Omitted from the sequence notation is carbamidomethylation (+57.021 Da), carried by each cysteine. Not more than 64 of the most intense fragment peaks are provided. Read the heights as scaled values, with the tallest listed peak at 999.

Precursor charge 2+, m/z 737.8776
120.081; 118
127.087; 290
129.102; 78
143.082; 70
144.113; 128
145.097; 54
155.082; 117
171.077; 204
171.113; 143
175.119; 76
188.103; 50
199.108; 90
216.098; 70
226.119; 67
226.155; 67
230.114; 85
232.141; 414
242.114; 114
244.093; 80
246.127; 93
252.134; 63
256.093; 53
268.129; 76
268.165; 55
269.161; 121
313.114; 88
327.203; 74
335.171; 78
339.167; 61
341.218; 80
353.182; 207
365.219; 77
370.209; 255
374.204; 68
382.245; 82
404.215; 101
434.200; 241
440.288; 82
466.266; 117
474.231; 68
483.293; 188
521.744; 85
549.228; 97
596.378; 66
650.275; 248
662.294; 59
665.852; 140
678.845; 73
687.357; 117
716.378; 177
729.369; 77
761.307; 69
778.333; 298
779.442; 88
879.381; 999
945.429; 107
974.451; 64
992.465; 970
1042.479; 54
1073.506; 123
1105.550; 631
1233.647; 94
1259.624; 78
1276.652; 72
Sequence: TPK[Carbamyl]LLTQTDSDGR (low); else [Carbamyl]-TPKLLTQTDSDGR (low)
These differ only in where the modification sits.
Species: Homo sapiens; Neutral mass: 1473.741 Da
Marked peaks (best match): {"y8": 879.38, "y9": 992.47, "y10": 1105.55, "y2": 232.14, "y7": 778.33, "b3": 370.21, "y6": 650.28, "y4": 434.20, "b3-NH3": 353.18, "b4": 483.29, "a2": 171.11, "int(PK[Carbamyl])": 269.16, "b4-NH3": 466.27, "y12++": 687.36, "y5": 549.23, "b2": 199.11, "int(TQ)": 230.11, "int(PK[Carbamyl]L)": 382.25, "y11-NH3": 1259.62, "prec-NH3++": 729.37, "y1": 175.12, "y12-NH3++": 678.85, "y11": 1276.65, "y7-NH3": 761.31, "b5": 596.38, "y9-H2O": 974.45}

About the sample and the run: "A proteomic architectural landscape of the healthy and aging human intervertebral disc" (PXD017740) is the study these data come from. Origin (species): Homo sapiens. Conditions of this sample: material: intervertebral disc; extract: 4M guanidine hydrochloride extract, tryptic peptides; fraction: high pH reversed-phase fraction 2. Digestion enzyme: trypsin. Instrument: Orbitrap Fusion Lumos (fragmentation by HCD).